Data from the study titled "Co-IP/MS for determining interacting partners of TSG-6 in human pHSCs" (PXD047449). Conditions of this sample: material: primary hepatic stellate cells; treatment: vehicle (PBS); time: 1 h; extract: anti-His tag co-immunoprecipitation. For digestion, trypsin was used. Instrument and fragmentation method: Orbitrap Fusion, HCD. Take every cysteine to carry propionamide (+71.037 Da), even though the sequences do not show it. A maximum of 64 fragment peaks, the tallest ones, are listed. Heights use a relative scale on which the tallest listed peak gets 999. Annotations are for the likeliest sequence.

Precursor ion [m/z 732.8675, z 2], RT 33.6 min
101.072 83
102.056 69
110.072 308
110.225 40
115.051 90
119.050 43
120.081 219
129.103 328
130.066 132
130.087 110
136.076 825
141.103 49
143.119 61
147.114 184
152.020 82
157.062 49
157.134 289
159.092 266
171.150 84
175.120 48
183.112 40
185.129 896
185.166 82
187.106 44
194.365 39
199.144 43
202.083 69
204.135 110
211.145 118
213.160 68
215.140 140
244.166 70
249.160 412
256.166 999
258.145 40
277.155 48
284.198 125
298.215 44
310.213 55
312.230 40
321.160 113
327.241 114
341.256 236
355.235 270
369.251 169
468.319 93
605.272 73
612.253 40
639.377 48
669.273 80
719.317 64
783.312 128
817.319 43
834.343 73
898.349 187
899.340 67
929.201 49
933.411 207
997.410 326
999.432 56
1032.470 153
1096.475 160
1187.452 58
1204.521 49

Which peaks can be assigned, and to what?
y1 +K	147.114
y2 +C	321.160
y5 +SGM(+15.99)	612.253
y6 +G	669.273
y7 +N	783.312
y8 +D	898.349
y9 +V	997.410
y10 +V	1096.475
b2 +IA	185.129
b3 +A	256.166
b4 +L	369.251
b5 +V	468.319
y1-H2O	129.103
y1-NH3	130.087
y6-CH4SO	605.272
y7-CH4SO	719.317
y8-CH4SO	834.343
y9-CH4SO	933.411
a2	157.134
a4	341.256
int GSG	202.083
int ALV	284.198
int LVV	312.230
int AALV	355.235

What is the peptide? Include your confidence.
IAALVVDNGSGM(+15.99)CK [near certain, 99%]

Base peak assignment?
The identity of the m/z 256.166 peak is b3: the first 3 residues (IAA), charge 1+.

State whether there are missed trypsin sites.
Missed cleavages: none.

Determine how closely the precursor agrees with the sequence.
The calculated m/z comes out at 732.8629, for an error of +6.3 ppm.

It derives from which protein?
Actin, cytoplasmic 1 (ACTB, P60709), residues 5 to 18.